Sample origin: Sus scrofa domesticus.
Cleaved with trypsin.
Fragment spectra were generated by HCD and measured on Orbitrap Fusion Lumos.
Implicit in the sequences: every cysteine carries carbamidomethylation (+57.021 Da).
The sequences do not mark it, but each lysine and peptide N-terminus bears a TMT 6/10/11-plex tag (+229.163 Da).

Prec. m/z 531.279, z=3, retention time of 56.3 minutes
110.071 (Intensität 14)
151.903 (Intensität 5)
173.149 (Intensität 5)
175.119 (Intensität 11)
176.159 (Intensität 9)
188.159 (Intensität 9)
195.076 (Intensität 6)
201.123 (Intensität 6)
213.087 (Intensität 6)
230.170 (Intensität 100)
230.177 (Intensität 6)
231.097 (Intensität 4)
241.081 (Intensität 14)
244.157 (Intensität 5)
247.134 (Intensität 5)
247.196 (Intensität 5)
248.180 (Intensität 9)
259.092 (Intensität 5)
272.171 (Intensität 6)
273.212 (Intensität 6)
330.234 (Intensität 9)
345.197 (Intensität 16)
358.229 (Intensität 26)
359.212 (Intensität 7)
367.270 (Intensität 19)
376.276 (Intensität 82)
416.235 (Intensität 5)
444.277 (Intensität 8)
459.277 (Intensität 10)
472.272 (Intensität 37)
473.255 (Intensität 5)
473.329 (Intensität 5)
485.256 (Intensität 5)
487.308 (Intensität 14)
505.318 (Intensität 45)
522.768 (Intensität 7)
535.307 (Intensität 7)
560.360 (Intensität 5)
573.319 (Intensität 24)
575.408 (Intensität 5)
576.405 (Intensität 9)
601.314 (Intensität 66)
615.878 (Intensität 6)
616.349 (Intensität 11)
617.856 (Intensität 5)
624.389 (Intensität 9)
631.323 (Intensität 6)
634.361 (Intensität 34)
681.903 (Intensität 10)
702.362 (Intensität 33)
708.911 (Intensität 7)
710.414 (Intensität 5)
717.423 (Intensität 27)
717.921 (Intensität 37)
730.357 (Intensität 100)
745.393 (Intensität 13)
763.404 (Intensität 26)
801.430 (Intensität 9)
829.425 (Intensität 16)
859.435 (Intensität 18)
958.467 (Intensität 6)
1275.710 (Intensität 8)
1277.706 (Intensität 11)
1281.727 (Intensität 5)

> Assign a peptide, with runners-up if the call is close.
QNEEVEEEK (almost certain)

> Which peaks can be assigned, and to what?
whole tag (230.170) | b4 (730.357) | y1 (376.276) | b3 (601.314) | y2 (505.318) | b2 (472.272) | y3 (634.361) | a4 (702.362) | y4 (763.404) | b1 (358.229) | a3 (573.319) | b5 (829.425) | y2-H2O (487.308) | internal EE-H2O (241.081) | y4-H2O (745.393) | y3-H2O (616.349) | a1 (330.234) | a5 (801.430) | a2 (444.277) | b6 (958.467) | y2-H2O²⁺ (244.157) | internal EE (259.092) | internal EE-CO (231.097)